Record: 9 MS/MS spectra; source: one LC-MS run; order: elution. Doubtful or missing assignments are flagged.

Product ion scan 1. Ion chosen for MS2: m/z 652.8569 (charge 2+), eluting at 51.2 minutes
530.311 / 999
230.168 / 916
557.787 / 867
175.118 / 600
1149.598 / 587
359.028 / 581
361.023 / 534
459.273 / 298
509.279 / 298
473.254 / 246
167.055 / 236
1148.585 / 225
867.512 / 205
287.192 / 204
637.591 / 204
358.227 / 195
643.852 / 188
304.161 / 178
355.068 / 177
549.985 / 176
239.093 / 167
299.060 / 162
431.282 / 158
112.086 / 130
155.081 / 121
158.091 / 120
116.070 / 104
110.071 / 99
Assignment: (+229.16)-GATALQGSQSR
Match probability: 0.80
Annotated peaks: R-17 immonium = 112.09, y(1)-17 = 158.09, y(1) = 175.12, intact tag = 230.17, b(1) = 287.19, b(2) = 358.23, a(3) = 431.28, b(3) = 459.27, b(4) = 530.31, parent-18(2+) = 643.85

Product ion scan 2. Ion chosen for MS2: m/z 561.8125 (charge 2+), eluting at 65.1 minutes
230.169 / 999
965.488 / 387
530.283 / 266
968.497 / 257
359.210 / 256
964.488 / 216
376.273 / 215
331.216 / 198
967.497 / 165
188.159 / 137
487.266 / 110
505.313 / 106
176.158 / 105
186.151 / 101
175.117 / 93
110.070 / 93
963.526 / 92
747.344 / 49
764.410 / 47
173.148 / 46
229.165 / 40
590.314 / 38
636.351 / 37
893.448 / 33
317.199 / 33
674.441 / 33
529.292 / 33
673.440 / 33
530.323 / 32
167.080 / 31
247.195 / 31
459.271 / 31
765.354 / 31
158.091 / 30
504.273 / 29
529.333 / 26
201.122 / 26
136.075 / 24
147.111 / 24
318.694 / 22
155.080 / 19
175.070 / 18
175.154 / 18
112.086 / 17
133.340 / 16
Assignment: (+229.16)-EGALHGGPR
Match probability: 0.25
Annotated peaks: H immonium = 110.07, R-17 immonium = 112.09, y(1)-17 = 158.09, y(1) = 175.12, intact tag = 230.17, a(1) = 331.22, b(1) = 359.21, a(3) = 459.27, b(3) = 487.27, y(6) = 636.35, y(8) = 764.41

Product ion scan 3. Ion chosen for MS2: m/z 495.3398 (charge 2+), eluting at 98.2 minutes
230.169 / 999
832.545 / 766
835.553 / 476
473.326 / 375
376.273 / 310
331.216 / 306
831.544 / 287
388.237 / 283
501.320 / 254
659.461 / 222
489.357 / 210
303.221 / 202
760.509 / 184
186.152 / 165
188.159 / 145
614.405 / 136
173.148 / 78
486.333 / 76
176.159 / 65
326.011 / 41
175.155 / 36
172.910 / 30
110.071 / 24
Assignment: unassigned

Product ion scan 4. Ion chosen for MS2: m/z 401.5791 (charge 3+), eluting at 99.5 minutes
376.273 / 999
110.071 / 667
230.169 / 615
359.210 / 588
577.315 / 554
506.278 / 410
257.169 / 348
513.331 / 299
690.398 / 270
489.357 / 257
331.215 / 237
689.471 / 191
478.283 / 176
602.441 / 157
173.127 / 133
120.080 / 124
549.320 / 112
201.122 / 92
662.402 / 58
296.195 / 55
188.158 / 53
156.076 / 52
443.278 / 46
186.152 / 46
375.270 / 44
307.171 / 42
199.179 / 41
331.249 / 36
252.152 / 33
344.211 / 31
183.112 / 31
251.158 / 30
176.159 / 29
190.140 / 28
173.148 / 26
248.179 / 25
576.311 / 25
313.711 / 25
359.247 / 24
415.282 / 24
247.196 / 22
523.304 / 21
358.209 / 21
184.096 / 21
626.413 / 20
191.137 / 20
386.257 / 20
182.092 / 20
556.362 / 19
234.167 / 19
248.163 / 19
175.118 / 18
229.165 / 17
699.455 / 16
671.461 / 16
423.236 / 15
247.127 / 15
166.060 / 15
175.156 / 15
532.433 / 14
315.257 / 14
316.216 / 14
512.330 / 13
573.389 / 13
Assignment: unknown

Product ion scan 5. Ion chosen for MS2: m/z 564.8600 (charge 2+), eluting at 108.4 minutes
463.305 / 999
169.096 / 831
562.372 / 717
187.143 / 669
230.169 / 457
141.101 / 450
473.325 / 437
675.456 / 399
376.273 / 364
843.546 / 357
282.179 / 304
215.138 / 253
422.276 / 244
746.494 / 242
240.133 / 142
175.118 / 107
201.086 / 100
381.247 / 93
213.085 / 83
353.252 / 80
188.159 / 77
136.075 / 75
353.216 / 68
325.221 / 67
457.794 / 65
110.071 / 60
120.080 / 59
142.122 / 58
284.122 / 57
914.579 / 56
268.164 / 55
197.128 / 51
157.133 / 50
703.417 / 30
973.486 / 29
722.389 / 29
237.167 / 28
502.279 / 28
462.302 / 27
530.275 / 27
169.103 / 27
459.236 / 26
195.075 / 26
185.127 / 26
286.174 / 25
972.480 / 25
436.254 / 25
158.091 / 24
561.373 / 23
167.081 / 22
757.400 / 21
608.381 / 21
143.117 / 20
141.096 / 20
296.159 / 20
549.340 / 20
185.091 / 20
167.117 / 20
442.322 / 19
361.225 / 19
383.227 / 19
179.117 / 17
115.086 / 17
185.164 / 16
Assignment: no peptide assigned

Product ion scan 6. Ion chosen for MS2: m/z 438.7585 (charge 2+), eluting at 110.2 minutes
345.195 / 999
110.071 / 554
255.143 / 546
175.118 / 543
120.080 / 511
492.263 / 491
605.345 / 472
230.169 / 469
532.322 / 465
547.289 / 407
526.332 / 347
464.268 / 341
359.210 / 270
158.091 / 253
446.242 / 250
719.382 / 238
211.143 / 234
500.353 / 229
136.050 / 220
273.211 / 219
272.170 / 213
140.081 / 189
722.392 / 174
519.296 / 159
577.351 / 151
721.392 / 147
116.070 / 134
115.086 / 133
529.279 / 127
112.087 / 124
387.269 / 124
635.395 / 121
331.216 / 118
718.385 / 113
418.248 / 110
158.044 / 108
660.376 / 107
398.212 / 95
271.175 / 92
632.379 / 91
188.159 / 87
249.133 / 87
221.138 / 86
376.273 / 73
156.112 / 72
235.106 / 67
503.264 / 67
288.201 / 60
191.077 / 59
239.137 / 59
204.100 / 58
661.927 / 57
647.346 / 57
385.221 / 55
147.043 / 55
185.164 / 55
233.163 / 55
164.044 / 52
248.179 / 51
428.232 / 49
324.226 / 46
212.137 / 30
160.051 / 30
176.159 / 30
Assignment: none found

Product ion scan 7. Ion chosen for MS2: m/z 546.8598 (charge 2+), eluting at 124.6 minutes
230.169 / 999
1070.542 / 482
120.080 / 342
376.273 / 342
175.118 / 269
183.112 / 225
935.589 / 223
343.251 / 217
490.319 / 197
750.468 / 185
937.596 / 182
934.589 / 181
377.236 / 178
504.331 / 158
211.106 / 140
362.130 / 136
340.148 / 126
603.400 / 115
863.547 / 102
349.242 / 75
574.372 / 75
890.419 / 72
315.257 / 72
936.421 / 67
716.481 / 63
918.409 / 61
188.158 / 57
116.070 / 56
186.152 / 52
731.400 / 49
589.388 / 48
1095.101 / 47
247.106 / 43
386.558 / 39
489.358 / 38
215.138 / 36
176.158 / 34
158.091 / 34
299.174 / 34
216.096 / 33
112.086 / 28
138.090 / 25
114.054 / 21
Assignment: unassigned

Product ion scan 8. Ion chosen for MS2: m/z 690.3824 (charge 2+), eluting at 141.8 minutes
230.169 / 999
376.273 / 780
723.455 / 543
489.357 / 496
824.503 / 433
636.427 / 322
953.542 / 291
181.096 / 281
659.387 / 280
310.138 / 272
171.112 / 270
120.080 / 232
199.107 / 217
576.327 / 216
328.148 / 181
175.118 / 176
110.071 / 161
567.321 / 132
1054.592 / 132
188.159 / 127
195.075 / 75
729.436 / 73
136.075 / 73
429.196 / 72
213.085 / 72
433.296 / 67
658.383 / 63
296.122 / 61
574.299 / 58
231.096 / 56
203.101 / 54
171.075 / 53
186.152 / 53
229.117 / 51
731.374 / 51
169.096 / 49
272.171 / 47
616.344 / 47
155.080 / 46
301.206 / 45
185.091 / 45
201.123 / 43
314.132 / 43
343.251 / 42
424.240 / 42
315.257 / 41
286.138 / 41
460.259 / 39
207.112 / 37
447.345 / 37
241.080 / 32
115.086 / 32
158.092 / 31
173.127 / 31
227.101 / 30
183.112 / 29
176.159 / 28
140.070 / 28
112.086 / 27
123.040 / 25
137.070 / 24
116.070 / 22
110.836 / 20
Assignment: unidentified

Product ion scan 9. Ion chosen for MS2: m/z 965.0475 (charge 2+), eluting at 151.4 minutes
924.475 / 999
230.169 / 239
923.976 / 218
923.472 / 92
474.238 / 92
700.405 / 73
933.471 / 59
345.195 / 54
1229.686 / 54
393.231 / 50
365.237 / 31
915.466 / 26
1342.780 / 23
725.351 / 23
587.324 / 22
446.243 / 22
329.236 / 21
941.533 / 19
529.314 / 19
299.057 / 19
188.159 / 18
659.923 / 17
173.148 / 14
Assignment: unidentified

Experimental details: Species listed for the study: Mus musculus and Rattus norvegicus. For digestion, trypsin was used. The data come from Q Exactive HF.